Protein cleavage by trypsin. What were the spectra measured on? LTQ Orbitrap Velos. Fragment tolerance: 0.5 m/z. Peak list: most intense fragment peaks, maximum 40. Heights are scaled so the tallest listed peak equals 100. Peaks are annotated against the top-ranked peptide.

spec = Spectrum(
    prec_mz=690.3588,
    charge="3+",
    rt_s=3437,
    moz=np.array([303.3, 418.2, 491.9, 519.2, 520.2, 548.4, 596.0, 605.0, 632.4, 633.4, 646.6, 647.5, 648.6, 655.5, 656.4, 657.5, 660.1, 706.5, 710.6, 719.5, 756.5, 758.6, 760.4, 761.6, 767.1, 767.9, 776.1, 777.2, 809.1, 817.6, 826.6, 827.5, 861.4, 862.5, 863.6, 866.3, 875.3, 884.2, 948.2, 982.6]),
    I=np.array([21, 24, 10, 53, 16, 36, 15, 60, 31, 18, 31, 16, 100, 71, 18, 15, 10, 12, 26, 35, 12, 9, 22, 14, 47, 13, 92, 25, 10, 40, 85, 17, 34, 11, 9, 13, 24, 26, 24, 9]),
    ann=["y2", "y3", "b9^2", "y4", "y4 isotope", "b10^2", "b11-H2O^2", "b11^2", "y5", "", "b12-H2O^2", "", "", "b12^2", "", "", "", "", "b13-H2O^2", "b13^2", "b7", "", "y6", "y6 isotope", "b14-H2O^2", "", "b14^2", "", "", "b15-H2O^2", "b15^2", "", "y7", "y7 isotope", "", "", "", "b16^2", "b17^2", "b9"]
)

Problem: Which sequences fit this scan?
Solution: QTRPDASPELLTQLTDQR
Confidence in the match: almost certain, 99%

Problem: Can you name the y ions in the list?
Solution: y2, y3, y4, y5, y6 and y7.

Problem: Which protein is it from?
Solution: Vitamin D-binding protein (GC, A0A8V0XCT6), residues 460 to 477 (shared; other genes: 1).